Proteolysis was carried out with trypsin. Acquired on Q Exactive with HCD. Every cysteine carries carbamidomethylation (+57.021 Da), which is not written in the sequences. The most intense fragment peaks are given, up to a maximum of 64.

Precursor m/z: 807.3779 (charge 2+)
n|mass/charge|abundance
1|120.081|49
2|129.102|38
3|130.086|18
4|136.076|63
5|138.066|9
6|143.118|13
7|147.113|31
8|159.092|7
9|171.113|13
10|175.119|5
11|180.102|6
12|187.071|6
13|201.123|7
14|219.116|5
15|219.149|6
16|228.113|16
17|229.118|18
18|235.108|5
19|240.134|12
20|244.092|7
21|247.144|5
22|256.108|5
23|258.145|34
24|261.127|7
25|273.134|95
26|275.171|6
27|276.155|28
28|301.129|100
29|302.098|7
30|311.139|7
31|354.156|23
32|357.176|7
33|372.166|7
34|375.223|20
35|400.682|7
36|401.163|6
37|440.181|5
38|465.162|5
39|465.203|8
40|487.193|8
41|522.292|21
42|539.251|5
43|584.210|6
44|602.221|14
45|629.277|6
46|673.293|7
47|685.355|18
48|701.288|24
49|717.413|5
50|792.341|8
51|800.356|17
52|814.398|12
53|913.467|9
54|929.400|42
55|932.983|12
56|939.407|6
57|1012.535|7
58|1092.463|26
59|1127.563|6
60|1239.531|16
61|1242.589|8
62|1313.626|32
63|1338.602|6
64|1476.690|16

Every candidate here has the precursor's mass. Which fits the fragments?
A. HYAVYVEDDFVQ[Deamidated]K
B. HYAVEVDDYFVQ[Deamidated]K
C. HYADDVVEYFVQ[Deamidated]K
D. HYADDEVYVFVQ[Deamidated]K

The answer is C, HYADDVVEYFVQ[Deamidated]K. b and y ions matched: 12 for A, 15 for B, 24 for C and 16 for D.

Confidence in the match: 99%
Fragment ions: 301.129 [b2], 273.134 [a2], 136.076 [imm Y], 120.081 [imm F], 929.400 [b8], 129.102 [y1-H2O], 258.145 [y2-H2O], 1313.626 [y11], 147.113 [y1], 276.155 [y2], 1092.463 [b9], 701.288 [b6], 354.156 [b3-H2O], 522.292 [y4], 375.223 [y3], 229.118 [internal VE], 130.086 [y1-NH3], 685.355 [y5], 800.356 [b7], 1239.531 [b10], 1476.690 [y12], 602.221 [b5], 814.398 [y6], 913.467 [y7], 487.193 [b4], 465.203 [b8(2+)], 1242.589 [y10], 201.123 [internal VE-CO], 372.166 [b3], 400.682 [b7(2+)], 673.293 [a6], 311.139 [internal YF], 1012.535 [y8], 302.098 [internal ADD], 187.071 [internal AD], 219.149 [internal FV-CO], 401.163 [internal ADDV], 584.210 [b5-H2O], 1338.602 [b11], 1127.563 [y9], 247.144 [internal FV], 440.181 [internal EYF], 465.162 [internal YADD], 235.108 [internal YA], 539.251 [internal VEYF]